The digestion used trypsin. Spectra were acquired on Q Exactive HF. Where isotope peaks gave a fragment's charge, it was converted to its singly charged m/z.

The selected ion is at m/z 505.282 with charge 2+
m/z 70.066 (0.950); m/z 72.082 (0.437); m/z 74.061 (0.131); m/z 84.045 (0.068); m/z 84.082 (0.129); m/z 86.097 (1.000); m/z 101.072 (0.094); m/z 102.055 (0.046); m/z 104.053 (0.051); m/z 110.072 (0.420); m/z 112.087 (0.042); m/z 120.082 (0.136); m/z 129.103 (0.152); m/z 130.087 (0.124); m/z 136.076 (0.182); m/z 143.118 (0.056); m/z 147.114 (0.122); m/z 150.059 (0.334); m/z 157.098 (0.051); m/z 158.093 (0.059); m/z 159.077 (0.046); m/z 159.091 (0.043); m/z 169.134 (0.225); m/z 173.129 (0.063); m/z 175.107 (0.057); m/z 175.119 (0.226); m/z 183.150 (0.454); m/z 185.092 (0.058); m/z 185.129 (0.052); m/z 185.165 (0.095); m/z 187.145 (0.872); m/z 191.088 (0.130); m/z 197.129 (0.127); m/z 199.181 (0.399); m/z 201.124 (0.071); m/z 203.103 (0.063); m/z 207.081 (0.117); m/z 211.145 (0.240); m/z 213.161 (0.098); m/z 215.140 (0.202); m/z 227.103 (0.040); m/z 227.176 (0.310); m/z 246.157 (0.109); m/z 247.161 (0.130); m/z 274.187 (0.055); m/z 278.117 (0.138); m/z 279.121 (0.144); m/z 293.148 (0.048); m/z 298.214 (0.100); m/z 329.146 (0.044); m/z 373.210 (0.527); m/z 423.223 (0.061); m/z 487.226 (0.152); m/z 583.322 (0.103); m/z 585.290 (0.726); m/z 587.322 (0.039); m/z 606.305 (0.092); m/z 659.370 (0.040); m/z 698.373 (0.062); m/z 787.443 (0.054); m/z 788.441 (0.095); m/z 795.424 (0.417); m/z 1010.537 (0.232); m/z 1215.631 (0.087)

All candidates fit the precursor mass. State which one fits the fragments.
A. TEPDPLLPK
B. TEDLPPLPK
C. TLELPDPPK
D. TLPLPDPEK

D. Ion matches (b and y): 1 for A, 1 for B, 3 for C and 7 for D.

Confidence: secure
Fragment ions: 86.10 -> Imm-L/I, 70.07 -> Imm-P, 187.15 -> a(2), 585.29 -> y(5), 373.21 -> y(3), 183.15 -> internal LP-CO, 795.42 -> y(7), 211.15 -> internal LP, 215.14 -> b(2), 129.10 -> y(1)-H2O, 74.06 -> a(1), 84.08 -> Imm-K-NH3, 197.13 -> b(2)-H2O, 130.09 -> y(1)-NH3, 147.11 -> y(1), 84.05 -> Imm-E-H2O, 698.37 -> y(6), 423.22 -> internal PLPD, 293.15 -> y(5)²⁺, 102.06 -> Imm-E, 227.10 -> internal PE